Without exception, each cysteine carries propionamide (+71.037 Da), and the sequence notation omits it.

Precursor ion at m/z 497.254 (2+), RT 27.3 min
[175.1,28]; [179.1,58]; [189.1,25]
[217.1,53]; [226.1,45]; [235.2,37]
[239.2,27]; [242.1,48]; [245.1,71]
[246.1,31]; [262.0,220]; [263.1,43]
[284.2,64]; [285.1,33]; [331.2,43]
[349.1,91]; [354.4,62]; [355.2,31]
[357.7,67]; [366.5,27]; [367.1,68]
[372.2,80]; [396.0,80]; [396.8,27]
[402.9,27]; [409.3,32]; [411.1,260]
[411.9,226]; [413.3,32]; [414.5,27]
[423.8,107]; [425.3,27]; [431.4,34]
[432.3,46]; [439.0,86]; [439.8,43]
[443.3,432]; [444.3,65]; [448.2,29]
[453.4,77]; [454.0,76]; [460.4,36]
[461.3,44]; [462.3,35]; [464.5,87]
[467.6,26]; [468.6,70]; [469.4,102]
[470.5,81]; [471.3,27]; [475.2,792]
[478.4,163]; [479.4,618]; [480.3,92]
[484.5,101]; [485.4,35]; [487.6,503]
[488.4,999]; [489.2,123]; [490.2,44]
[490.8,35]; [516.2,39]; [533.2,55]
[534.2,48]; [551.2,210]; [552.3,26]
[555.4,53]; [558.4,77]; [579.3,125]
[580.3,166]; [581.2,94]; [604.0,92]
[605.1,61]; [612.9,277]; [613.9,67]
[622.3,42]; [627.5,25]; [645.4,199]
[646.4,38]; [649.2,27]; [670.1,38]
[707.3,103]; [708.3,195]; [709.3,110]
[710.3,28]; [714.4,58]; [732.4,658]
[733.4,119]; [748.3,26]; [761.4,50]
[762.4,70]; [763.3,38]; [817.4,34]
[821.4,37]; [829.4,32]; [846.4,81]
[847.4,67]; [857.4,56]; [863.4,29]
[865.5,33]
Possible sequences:
- FNSSDAPKK [0.99]
PTMs: none
Elemental formula: C43H68N12O15
Calculated monoisotopic mass: 992.4927 Da
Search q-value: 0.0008
Taxon: Clostridioides difficile
Fragment matches:
245.1: b2-NH3
262.0: b2
331.2: b3-H2O
349.1: b3
372.2: y3
423.8: y8++
443.3: y4
444.3: y4 iso1
488.4: precursor-H2O++
533.2: b5-H2O
551.2: b5
552.3: b5 iso1
558.4: y5
622.3: b6
645.4: y6
646.4: y6 iso1
714.4: y7-H2O
732.4: y7
733.4: y7 iso1
846.4: y8

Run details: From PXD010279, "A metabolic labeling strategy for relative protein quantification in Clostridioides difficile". Derived from Clostridioides difficile 630. The study establishes 15N metabolic labeling for relative protein quantification in Clostridioides difficile 630Δerm. Cytosolic proteomes of cells grown in complex medium (BHI) and two minimal media (CDMM, CDCM), harvested in late exponential and early stationary phase in biological triplicates, were spiked with a 15N-labelled heavy standard and compared with label-free quantification (NSAF, LFQ). Sample conditions: strain: 630Δerm; material: cells; extract: cytosolic protein fraction; medium: brain heart infusion (BHI) complex medium; time: late exponential phase; internal standard: 15N-labelled cells grown on 15N-CDCM. Enzymatic digestion was performed using trypsin. Mass spectrometer LTQ Orbitrap Velos, fragmentation CID. Fragment m/z values are accurate only to about 0.5.